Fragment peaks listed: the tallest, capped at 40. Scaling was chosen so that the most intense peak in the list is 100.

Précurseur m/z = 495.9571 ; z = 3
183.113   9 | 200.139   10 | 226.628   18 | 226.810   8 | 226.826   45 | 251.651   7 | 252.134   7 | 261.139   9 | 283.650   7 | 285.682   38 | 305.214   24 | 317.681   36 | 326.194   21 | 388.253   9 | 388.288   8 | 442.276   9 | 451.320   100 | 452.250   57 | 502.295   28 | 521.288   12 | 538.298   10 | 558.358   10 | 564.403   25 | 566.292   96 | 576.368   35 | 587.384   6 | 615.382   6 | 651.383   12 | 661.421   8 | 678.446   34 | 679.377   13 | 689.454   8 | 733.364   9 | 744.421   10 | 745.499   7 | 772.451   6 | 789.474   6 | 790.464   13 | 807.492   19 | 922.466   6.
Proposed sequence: [+304.2071]-M[+15.9949]NIENLK[+304.2071], probable, 95%
Modified residues: a TMTpro tag on the N-terminus, oxidation on M1 and a TMTpro tag on K7
Formula: C52[13C]14H114N12[15N]4O19S
Intensity explained: 58%
Cleavages seen: 6 of 6
Interpreted peaks: y1 (451.320), y2 (564.403), y3 (678.446), y4 (807.492), b1 (452.250), b2 (566.292), b3 (679.377), b5 (922.466), y3-NH3 (661.421), y4-H2O (789.474), y4-NH3 (790.464), b2-CH4SO (502.295), b3-CH4SO (615.382), b4-CH4SO (744.421), a2 (538.298), a3 (651.383), whole tag (305.214)

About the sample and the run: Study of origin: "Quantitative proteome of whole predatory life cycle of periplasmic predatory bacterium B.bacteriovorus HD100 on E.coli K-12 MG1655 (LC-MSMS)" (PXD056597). Source species: Bdellovibrio bacteriovorus HD100. Sample conditions: strain: HD100 and K-12 MG1655; material: cell pellet; genotype: wild type; medium: Ca/HEPES buffer. The protease here was trypsin. Measured on Orbitrap Fusion Lumos.